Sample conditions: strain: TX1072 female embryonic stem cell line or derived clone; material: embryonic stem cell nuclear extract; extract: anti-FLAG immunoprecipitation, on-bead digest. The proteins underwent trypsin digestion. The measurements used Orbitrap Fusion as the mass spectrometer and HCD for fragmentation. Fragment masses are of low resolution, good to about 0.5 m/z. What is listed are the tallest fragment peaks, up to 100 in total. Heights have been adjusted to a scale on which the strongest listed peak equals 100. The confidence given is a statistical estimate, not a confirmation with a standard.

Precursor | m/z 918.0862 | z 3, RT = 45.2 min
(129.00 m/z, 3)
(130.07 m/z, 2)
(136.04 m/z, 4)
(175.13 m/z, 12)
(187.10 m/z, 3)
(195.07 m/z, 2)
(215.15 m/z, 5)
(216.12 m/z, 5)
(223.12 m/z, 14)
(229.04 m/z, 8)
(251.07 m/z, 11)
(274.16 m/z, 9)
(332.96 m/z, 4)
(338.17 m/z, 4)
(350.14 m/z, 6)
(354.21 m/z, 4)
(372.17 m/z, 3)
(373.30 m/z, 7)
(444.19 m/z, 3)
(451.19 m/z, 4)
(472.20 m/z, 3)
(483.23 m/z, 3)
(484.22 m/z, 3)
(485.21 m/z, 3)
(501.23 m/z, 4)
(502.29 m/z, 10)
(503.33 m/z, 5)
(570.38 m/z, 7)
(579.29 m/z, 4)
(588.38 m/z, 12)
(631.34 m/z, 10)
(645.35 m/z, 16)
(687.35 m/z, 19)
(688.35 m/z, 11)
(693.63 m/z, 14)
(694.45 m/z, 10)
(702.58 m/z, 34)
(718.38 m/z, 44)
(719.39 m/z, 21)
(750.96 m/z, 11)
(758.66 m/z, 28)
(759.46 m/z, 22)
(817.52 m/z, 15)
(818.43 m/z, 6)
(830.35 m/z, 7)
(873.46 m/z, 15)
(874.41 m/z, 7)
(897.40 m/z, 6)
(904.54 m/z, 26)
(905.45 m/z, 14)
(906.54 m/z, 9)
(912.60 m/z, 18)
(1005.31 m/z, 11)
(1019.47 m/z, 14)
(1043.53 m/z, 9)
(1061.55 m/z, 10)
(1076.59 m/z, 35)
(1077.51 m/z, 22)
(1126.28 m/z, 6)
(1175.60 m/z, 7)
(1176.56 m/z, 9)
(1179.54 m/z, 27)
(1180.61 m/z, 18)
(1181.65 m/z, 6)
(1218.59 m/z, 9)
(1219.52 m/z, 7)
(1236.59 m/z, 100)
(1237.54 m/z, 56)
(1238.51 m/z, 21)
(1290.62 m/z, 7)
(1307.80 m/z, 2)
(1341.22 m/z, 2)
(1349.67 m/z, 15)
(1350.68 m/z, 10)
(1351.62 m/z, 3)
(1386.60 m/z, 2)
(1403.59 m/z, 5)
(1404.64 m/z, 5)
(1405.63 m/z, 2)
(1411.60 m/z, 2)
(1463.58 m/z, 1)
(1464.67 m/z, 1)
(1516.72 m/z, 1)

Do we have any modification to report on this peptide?
Nope.

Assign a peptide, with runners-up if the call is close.
SYVTHVADSTNNNLGCGDSVSEEVVR
Est. probability: 0.99

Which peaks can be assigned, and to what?
175.13 → y1
274.16 → y2
373.30 → y3
187.10 → y3²⁺
502.29 → y4
631.34 → y5
718.38 → y6
817.52 → y7
904.54 → y8
1019.47 → y9
1076.59 → y10
1179.54 → y11
1236.59 → y12
1349.67 → y13
1463.58 → y14
897.40 → y17²⁺
251.07 → b2
350.14 → b3
451.19 → b4
687.35 → b6
873.46 → b8
1061.55 → b10
1175.60 → b11
645.35 → b12²⁺
1403.59 → b13
702.58 → b13²⁺
1516.72 → b14
1126.28 → b22²⁺
1218.59 → y12-H2O
570.38 → b5-H2O
1043.53 → b10-H2O
1386.60 → b13-NH3
223.12 → a2
588.38 → b5 or b11²⁺
136.04 → Y immonium
503.33 → y4 13C
688.35 → b6 13C
719.39 → y6 13C
818.43 → y7 13C
874.41 → b8 13C
905.45 → y8 13C
1077.51 → y10 13C
1180.61 → y11 13C
1237.54 → y12 13C
1350.68 → y13 13C
1404.64 → b13 13C
1464.67 → y14 13C